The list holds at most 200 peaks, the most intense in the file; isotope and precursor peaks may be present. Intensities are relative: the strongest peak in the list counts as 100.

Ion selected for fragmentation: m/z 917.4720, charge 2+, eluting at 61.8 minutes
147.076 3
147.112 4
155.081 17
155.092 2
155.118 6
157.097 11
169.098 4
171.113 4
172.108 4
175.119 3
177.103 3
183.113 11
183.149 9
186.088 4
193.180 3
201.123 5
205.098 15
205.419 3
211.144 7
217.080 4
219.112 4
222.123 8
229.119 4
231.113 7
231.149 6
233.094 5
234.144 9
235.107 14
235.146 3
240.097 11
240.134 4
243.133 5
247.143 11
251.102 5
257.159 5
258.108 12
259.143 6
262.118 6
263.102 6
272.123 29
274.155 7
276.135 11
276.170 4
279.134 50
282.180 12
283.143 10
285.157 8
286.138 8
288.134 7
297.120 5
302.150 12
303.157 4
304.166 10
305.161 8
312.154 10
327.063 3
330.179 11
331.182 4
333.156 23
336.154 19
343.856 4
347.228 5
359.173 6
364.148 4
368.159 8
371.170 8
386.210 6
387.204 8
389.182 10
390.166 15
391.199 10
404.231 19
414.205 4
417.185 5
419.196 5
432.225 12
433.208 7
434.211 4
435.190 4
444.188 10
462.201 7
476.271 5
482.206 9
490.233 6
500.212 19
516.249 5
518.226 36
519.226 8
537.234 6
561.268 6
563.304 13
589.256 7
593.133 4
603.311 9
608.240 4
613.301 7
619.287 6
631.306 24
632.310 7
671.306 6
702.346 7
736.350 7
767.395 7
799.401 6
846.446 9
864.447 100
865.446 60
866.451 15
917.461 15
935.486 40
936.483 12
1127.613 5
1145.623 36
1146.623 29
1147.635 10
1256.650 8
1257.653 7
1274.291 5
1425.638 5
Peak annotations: y8 864.45; y8 isotope 865.45; y9 935.49; y11 1145.62; internal-PGFSE 518.23; y11 isotope 1146.62; internal-PGFSEI 631.31; b4 333.16; a5 404.23; y8 2nd isotope 866.45; y5 563.30; y9 isotope 936.48; internal-PIA 282.18; internal-PGF 302.15; b5 432.23; b3 276.14; internal-FGV 304.17; internal-PGFS 389.18; y11 2nd isotope 1147.64; y2 234.14; internal-PGFSE isotope 519.23; internal-GVE 286.14; a4 305.16; y12-NH3 1256.65; internal-PGFSEI isotope 632.31; y7 767.40; internal-FGVE 433.21; y12-NH3 isotope 1257.65; b6 561.27; y11-H2O 1127.61; y4 476.27; y3 347.23; internal-FGVE isotope 434.21; y1 147.11; internal-FSE 364.15; y2 isotope 235.15
Candidates:
1. GAFGVEQPIAPGFSEISK [0.99]
Modified residues: none
Molecular formula: C84H128N20O26
Calculated mass: 1832.9309 Da
Matched intensity: 47%
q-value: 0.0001
Organism: Madurella mycetomatis

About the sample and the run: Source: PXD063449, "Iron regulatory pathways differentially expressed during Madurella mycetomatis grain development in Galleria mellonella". The material is from Madurella mycetomatis. Recorded for this sample: strain: MM55; material: mycelia; treatment: iron limitation; time: 7 days; medium: iron-deplete yeast nitrogen base with glucose and glutamine, pH 6.5; extract: SDS lysate, FASP tryptic digest. Digested with trypsin. Fragmentation was carried out by HCD, with Q Exactive as the instrument.